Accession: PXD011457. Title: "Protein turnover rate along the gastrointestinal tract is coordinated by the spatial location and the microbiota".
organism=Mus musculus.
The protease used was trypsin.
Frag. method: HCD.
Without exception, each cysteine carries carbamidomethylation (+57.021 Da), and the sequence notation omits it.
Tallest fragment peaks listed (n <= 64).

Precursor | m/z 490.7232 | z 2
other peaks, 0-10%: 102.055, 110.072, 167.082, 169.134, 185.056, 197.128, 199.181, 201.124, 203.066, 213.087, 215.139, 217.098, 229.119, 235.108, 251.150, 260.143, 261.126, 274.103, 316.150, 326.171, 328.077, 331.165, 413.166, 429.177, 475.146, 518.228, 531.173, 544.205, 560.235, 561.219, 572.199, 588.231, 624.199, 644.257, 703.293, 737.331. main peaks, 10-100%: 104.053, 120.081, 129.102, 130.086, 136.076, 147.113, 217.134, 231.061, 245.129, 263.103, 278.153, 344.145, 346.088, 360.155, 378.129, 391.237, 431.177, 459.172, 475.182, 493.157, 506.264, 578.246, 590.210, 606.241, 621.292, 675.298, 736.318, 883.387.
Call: PFDDDLMK (confidence 0.99)
Mods: none | Theoretical neutral mass: 979.4321 Da | Intensity explained: 84% | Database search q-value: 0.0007 | Measured neutral mass: 979.432 Da | Cleavage: one end was not made by the enzyme | Residues whose order the peaks leave open: none
Fragment assignments: 104.053: M immonium, 120.081: F immonium, 129.102: y1-H2O, 130.086: y1-NH3, 147.113: y1, 201.124: internal DL-CO, 203.066: internal DD-CO, 217.134: a2, 229.119: internal DL, 231.061: internal DD, 235.108: internal FD-CO, 245.129: b2, 260.143: y2-H2O, 261.126: y2-NH3, 263.103: internal FD, 278.153: y2, 344.145: internal DDL, 346.088: internal DDD, 360.155: b3, 378.129: internal FDD, 391.237: y3, 459.172: internal DDDL, 475.182: b4, 493.157: internal FDDD, 506.264: y4, 572.199: b5-H2O, 590.210: b5, 621.292: y5, 675.298: a6, 703.293: b6, 736.318: y6, 883.387: y7